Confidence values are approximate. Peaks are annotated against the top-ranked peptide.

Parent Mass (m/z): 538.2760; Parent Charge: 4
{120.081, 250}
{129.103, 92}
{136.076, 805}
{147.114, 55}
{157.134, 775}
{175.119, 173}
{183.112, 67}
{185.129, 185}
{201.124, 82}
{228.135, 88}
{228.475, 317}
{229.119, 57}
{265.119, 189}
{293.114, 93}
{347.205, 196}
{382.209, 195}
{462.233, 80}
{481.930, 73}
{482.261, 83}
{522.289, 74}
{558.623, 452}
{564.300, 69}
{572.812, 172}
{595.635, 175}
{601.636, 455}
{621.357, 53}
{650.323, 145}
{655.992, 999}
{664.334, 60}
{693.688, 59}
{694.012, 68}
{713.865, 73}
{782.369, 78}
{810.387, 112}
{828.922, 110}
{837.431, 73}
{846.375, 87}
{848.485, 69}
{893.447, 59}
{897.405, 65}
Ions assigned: y1 +R (175.119), y3 +TA (347.205), y4 +D (462.233), y10^2 (572.812), y10^3 (382.209), y13^3 +LAD (481.930), y15^2 +TE (837.431), y15^3 (558.623), y16^3 +E (601.636), y17^3 +Y (655.992), y18^3 +L (693.688), b2 +AL (185.129), y10-17^2 (564.300), y13-17^2 (713.865), y15-17^2 (828.922), b16-18^2 (893.447), a2 (157.134), internal LD-28 (201.124), internal LD (229.119), internal YE-28 (265.119), internal YE (293.114), immonium Y (136.076), y13^3+i (482.261)
Peptide: ALYETELADARRALDDTAR 0.99
Mods: none
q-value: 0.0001
Protein match: Lamin-B1 (LMNB1, P20700)
Organism: Homo sapiens
Observed mass: 2149.075 Da

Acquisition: The sample was prepared from Homo sapiens. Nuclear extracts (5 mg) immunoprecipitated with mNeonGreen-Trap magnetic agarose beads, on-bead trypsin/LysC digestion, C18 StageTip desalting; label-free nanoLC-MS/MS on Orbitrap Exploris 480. Sample details: strain: HEK-293T; material: nuclear extract; extract: mNeonGreen-Trap immunoprecipitation. Protein digestion was performed with trypsin. The mass spectrometer used was Orbitrap Exploris 480, with HCD as the fragmentation method.